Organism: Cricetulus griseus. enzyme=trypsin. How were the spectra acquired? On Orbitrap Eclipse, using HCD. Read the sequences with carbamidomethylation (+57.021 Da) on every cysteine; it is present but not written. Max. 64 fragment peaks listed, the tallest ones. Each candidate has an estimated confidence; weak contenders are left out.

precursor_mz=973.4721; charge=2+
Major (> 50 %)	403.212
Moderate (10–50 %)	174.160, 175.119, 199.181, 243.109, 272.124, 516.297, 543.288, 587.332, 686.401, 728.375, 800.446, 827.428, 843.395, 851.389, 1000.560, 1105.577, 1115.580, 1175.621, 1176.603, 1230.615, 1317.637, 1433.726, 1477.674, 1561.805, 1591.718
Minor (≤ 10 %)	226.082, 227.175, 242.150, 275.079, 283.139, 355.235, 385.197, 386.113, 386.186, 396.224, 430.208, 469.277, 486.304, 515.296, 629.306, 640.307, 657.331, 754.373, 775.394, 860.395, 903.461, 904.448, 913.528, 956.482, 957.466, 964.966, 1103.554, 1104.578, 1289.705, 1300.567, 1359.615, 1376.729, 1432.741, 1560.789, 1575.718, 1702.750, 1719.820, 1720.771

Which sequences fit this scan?
LLQNCSDDSLNVALPMR
Reliability: 99%

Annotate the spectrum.
y1 175.12; a2 199.18; b2 227.18; int(LQ) 242.15; int(QN) 243.11; int(NC) 275.08; b3 355.24; y3-NH3 386.19; y3 403.21; b4 469.28; y4 516.30; y5 587.33; b5 629.31; y6 686.40; y7 800.45; y15-H2O++ 851.39; y15++ 860.40; y8 913.53; precursor-NH3++ 964.97; y9 1000.56; y10 1115.58; y11 1230.62; y12 1317.64; b12 1359.62; y13 1477.67; y14 1591.72; y15-NH3 1702.75

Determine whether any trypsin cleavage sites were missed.
The peptide contains none.

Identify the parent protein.
Ubiquitin-protein ligase E3C (Ube3c, A0A8C2LZX2), residues 154 to 170 (other genes whose proteins hold it: 2).

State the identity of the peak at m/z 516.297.
m/z 516.297 represents y4, namely the last 4 residues (LPMR), charge 1+.